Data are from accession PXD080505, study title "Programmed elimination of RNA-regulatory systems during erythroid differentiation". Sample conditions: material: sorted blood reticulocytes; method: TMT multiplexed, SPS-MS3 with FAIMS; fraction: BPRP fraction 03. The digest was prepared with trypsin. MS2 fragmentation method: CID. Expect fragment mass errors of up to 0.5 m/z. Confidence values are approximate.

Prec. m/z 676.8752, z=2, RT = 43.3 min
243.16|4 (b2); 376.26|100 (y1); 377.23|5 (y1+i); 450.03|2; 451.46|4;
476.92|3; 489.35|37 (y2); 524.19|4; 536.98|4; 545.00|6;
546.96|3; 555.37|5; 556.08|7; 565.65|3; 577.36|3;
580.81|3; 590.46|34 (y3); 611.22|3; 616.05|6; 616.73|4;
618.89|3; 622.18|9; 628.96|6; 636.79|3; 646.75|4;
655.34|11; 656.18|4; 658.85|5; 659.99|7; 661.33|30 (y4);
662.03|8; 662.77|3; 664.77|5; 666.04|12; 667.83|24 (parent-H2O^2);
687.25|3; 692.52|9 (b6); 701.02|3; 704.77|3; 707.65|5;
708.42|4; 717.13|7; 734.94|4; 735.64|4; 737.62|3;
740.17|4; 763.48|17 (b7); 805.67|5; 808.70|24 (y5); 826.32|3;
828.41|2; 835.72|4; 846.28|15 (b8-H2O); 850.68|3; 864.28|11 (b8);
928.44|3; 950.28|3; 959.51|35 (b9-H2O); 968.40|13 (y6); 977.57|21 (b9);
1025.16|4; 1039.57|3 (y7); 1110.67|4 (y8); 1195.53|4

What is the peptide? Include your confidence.
IEAAC[+57.0215]FATIK[+229.1629]
Match confidence: firm